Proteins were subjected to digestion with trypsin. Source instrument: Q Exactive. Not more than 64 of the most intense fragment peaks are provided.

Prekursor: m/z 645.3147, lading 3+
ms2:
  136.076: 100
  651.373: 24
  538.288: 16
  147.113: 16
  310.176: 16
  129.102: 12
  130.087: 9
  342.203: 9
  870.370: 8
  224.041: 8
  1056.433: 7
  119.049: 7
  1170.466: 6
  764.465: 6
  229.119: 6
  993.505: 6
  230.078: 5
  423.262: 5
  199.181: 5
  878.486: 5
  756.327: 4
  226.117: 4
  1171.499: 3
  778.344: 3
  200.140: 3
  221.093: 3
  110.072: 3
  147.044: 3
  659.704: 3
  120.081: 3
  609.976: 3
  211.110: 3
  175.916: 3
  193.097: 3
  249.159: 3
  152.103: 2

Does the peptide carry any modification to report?
The answer is no.

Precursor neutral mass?
M = (m/z − 1.00728) × 3 = 1932.922 Da.

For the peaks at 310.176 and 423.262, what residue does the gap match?
The residue mass of leucine or isoleucine (L/I) is 113.084, which matches the gap of 113.086.

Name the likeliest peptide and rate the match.
1. YGYRTDNADNLIDLYK, very strong, 99%

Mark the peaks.
129.102 (y(1)-H2O); 130.087 (y(1)-NH3); 136.076 (Y immonium); 147.113 (y(1)); 193.097 (a(2)); 221.093 (b(2)); 229.119 (internal-ID); 230.078 (internal-DN); 310.176 (y(2)); 342.203 (internal-LID); 423.262 (y(3)); 538.288 (y(4)); 651.373 (y(5)); 756.327 (b(6)); 764.465 (y(6)); 870.370 (b(7)); 878.486 (y(7)); 1056.433 (b(9)); 1170.466 (b(10))

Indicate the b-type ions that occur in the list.
b2, b6, b7, b9 and b10.

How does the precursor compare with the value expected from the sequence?
Against the calculated m/z of 645.3145, the error is +0.3 ppm.

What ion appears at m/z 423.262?
Ion: y(3). m/z: 423.262. Corresponds to the last 3 residues (LYK), charge 1+.

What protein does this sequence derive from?
Glutamyl-tRNA(Gln) amidotransferase subunit A (gatA, O06491), residues 329 to 344.